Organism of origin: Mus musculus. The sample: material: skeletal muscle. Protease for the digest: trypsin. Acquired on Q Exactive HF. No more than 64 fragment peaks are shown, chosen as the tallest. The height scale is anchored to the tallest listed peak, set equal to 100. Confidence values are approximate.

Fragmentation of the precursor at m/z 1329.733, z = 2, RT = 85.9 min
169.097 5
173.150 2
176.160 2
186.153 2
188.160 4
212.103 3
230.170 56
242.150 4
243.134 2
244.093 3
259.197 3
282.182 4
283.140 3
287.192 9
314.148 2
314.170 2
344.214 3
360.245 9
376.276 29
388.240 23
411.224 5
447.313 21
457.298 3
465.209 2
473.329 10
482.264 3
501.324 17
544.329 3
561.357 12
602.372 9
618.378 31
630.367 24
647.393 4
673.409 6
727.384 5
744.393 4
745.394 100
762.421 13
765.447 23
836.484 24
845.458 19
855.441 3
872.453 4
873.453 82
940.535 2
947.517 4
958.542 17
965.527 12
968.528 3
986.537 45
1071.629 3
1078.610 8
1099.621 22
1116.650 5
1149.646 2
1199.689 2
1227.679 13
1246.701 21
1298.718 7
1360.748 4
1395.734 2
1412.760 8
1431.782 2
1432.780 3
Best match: (+229.16)-GTLEDQIIQANPALEAFGNAK(+229.16)
Chance of being right: 99%
PTMs: a TMT 6/10/11-plex tag on the N-terminus and a TMT 6/10/11-plex tag on K21
Chemical formula: C112[13C]8H194N28[15N]2O37
Theoretical neutral mass: 2657.4430 Da
Share of listed intensity explained: 93%
Bonds covered: 20 of 20
Measured neutral mass: 2657.451 Da
Order not shown by the fragments: none
Peak identities:
b5: 745.39
b6: 873.45
cleaved tag: 230.17
b7: 986.54
y4: 618.38
y1: 376.28
y6: 836.48
b4: 630.37
b2: 388.24
y5: 765.45
b8: 1099.62
y2: 447.31
y10: 1246.70
a6: 845.46
b3: 501.32
a7: 958.54
b9: 1227.68
y7: 965.53
y3: 561.36
a3: 473.33
a2: 360.25
b1: 287.19
a4: 602.37
b11: 1412.76
y8: 1078.61
b10: 1298.72
internal-PA: 169.10
internal-PALE: 411.22
b5-H2O: 727.38
internal-QI: 242.15
internal-PAL: 282.18
y7-H2O: 947.52
y11: 1360.75
b6-H2O: 855.44
internal-ANP: 283.14
b7-H2O: 968.53
a8: 1071.63
internal-PALEA: 482.26
a1: 259.20
internal-NP: 212.10
y3-NH3: 544.33
internal-DQ: 244.09
y12 isotope: 1432.78
internal-LE: 243.13
y12: 1431.78
y9: 1149.65
a9: 1199.69
internal-QAN: 314.15
b11-NH3: 1395.73
internal-ALE: 314.17